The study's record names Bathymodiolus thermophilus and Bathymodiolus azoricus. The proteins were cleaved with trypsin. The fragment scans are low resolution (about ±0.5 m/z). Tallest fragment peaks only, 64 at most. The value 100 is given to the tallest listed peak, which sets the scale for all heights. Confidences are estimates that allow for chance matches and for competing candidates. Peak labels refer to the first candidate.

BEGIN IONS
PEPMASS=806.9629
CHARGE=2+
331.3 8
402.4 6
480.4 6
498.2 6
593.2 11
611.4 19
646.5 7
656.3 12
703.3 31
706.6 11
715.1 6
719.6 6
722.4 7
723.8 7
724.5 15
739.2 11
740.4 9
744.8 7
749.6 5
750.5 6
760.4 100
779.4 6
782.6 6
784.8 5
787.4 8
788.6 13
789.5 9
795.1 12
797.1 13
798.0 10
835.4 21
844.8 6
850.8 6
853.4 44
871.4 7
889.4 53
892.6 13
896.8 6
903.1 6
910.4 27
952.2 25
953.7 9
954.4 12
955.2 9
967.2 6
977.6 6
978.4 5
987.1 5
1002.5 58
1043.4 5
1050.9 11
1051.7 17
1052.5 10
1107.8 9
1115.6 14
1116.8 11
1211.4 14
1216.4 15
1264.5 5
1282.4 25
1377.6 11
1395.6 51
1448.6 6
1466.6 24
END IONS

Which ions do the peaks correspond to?
331.3	y3+
402.4	y4+
703.3	y7+
760.4	y8+
889.4	y9+
1002.5	y10+
1115.6	y11+
1216.4	y12+
715.1	y14++
750.5	y15++
498.2	b5+
611.4	b6+
724.5	b7+
853.4	b8+
910.4	b9+
1211.4	b12+
1282.4	b13+
1395.6	b14+
1466.6	b15+
871.4	y9-H2O+
656.3	y13-H2O++
480.4	b5-H2O+
593.2	b6-H2O+
835.4	b8-H2O+
892.6	b9-H2O+
1264.5	b13-H2O+
1377.6	b14-H2O+
1448.6	b15-H2O+

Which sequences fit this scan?
IAVLTLLEGGDEALAK - 0.99